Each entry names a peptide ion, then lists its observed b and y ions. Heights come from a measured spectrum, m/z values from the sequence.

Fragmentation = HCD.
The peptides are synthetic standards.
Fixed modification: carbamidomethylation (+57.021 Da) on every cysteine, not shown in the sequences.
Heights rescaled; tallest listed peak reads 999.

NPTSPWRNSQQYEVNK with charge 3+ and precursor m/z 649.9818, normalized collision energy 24
147.113 = 81 (y1)
212.103 = 199 (b2)
261.156 = 61 (y2)
313.151 = 56 (b3)
360.224 = 54 (y3)
400.183 = 52 (b4)
489.267 = 41 (y4)
633.315 = 122 (y10^2+)
652.330 = 140 (y5)
726.355 = 59 (y11^2+)
774.881 = 999 (y12^2+)
780.389 = 114 (y6)
794.861 = 31 (b13^2+)
818.397 = 704 (y13^2+)
839.416 = 18 (b7)
844.395 = 26 (b14^2+)
868.921 = 468 (y14^2+)
901.416 = 32 (b15^2+)
908.447 = 25 (y7)
917.448 = 42 (y15^2+)
1109.522 = 22 (y9)

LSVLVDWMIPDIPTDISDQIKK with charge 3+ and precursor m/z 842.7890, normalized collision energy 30
147.113 = 81 (y1)
201.123 = 201 (b2)
275.208 = 52 (y2)
300.192 = 349 (b3)
413.276 = 250 (b4)
512.344 = 60 (b5)
572.814 = 399 (y10^2+)
627.371 = 90 (b6)
629.356 = 147 (y11^2+)
718.409 = 134 (y6)
735.396 = 791 (y13^2+)
791.938 = 275 (y14^2+)
831.493 = 75 (y7)
857.458 = 88 (y15^2+)
946.520 = 61 (y8)
950.498 = 109 (y16^2+)
1008.011 = 130 (y17^2+)
1047.568 = 79 (y9)
1057.546 = 100 (y18^2+)
1057.575 = 100 (b9)
1144.621 = 836 (y10)
1257.705 = 118 (y11)
1469.785 = 999 (y13)

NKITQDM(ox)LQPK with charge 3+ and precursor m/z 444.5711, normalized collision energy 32
147.113 = 450 (y1)
243.145 = 159 (b2)
244.166 = 999 (y2)
350.685 = 39 (b6^2+)
356.229 = 185 (b3)
372.224 = 112 (y3)
457.277 = 104 (b4)
485.308 = 251 (y4)
632.344 = 129 (y5)
700.362 = 112 (b6)
747.371 = 163 (y6)

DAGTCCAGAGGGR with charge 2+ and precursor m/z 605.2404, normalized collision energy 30
187.071 = 242 (b2)
244.093 = 85 (b3)
289.162 = 91 (y3)
345.140 = 84 (b4)
346.183 = 390 (y4)
417.220 = 230 (y5)
433.174 = 414 (y9^2+)
474.242 = 822 (y6)
483.698 = 85 (y10^2+)
512.208 = 87 (y11^2+)
545.279 = 640 (y7)
547.727 = 99 (y12^2+)
705.310 = 999 (y8)
865.340 = 859 (y9)
966.388 = 122 (y10)
1023.409 = 334 (y11)

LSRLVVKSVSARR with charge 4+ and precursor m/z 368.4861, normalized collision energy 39
166.114 = 11 (y2^2+)
175.119 = 999 (y1)
179.116 = 13 (b3^2+)
201.123 = 48 (b2)
201.632 = 18 (y3^2+)
245.148 = 61 (y4^2+)
285.192 = 13 (b5^2+)
294.682 = 62 (y5^2+)
338.198 = 393 (y6^2+)
357.224 = 427 (b3)
357.229 = 427 (b10^3+)
402.246 = 322 (y7^2+)
451.780 = 126 (y8^2+)
453.284 = 173 (y12^3+)
470.309 = 172 (b4)
489.289 = 153 (y4)
557.856 = 51 (y10^2+)
569.377 = 188 (b5)
588.358 = 35 (y5)
668.445 = 18 (b6)
675.390 = 86 (y6)

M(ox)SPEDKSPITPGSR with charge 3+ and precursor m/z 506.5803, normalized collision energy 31
175.119 = 47 (y1)
208.616 = 290 (y4^2+)
235.075 = 328 (b2)
259.140 = 84 (y5^2+)
319.172 = 64 (y3)
332.127 = 7 (b3)
364.208 = 133 (y7^2+)
396.166 = 14 (b7^2+)
407.725 = 28 (y8^2+)
416.225 = 999 (y4)
444.692 = 99 (b8^2+)
461.170 = 15 (b4)
471.772 = 23 (y9^2+)
501.234 = 46 (b9^2+)
517.273 = 565 (y5)
529.285 = 55 (y10^2+)
551.758 = 10 (b10^2+)
576.197 = 20 (b5)
593.807 = 54 (y11^2+)
630.357 = 104 (y6)
642.333 = 630 (y12^2+)
685.849 = 103 (y13^2+)
704.292 = 19 (b6)
727.410 = 388 (y7)
791.324 = 82 (b7)
814.442 = 176 (y8)
942.537 = 29 (y9)
1001.461 = 22 (b9)
1057.564 = 43 (y10)

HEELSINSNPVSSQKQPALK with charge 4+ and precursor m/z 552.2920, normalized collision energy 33
147.113 = 340 (y1)
260.197 = 206 (y2)
267.109 = 368 (b2)
298.637 = 20 (b5^2+)
331.234 = 27 (y3)
394.900 = 121 (y11^3+)
396.151 = 290 (b3)
428.287 = 409 (y4)
493.785 = 171 (y9^2+)
509.235 = 295 (b4)
543.319 = 110 (y10^2+)
556.345 = 36 (y5)
591.846 = 999 (y11^2+)
596.267 = 711 (b5)
648.867 = 155 (y12^2+)
684.440 = 46 (y6)
692.383 = 204 (y13^2+)
709.352 = 232 (b6)
749.405 = 166 (y14^2+)
823.394 = 140 (b7)
899.531 = 90 (y8)
910.427 = 47 (b8)
986.563 = 327 (y9)
1085.631 = 35 (y10)
1182.684 = 95 (y11)

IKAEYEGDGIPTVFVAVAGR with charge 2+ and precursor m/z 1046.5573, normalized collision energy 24
175.119 = 22 (y1)
232.140 = 28 (y2)
242.186 = 62 (b2)
303.178 = 97 (y3)
313.223 = 17 (b3)
402.246 = 50 (y4)
442.266 = 64 (b4)
473.283 = 86 (y5)
572.352 = 44 (y6)
605.329 = 68 (b5)
719.420 = 113 (y7)
734.372 = 116 (b6)
791.393 = 33 (b7)
818.488 = 25 (y8)
906.420 = 195 (b8)
919.536 = 16 (y9)
925.968 = 20 (y18^2+)
963.442 = 46 (b9)
990.015 = 45 (y19^2+)
1016.589 = 999 (y10)
1076.526 = 592 (b10)
1129.673 = 41 (y11)
1186.694 = 214 (y12)
1274.626 = 16 (b12)
1301.721 = 42 (y13)
1358.743 = 198 (y14)
1373.695 = 52 (b13)
1487.785 = 116 (y15)
1520.763 = 21 (b14)
1619.832 = 20 (b15)
1650.849 = 89 (y16)
1779.891 = 31 (y17)
1789.937 = 25 (b17)
1850.928 = 51 (y18)

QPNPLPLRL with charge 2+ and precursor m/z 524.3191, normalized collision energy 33
132.102 = 25 (y1)
226.119 = 21 (b2)
249.674 = 18 (y4^2+)
288.203 = 36 (y2)
306.216 = 5 (y5^2+)
340.162 = 23 (b3)
354.742 = 67 (y6^2+)
401.287 = 25 (y3)
411.763 = 11 (y7^2+)
458.772 = 291 (b8^2+)
460.290 = 11 (y8^2+)
498.340 = 999 (y4)
611.424 = 96 (y5)
708.477 = 469 (y6)
822.520 = 324 (y7)
919.572 = 7 (y8)

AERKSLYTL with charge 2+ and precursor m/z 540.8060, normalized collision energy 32
132.102 = 216 (y1)
201.087 = 58 (b2)
233.150 = 961 (y2)
286.661 = 17 (b5^2+)
343.203 = 76 (b6^2+)
362.716 = 8 (y6^2+)
396.213 = 68 (y3)
424.735 = 329 (b7^2+)
440.766 = 83 (y7^2+)
475.259 = 405 (b8^2+)
485.283 = 121 (b4)
505.287 = 26 (y8^2+)
509.297 = 46 (y4)
572.315 = 143 (b5)
685.399 = 603 (b6)
724.424 = 26 (y6)
848.462 = 999 (b7)
880.525 = 29 (y7)
949.510 = 91 (b8)

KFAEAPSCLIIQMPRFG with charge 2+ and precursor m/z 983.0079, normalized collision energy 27
276.171 = 162 (b2)
347.208 = 115 (b3)
476.250 = 548 (b4)
476.262 = 548 (y4)
547.287 = 682 (b5)
607.302 = 268 (y5)
709.868 = 168 (y12^2+)
735.361 = 304 (y6)
745.381 = 119 (b13^2+)
745.386 = 119 (y13^2+)
848.445 = 295 (y7)
945.492 = 135 (b16^2+)
961.529 = 174 (y8)
1074.613 = 114 (y9)
1117.571 = 96 (b10)
1230.655 = 142 (b11)
1418.728 = 999 (y12)
1489.754 = 202 (b13)
1489.765 = 202 (y13)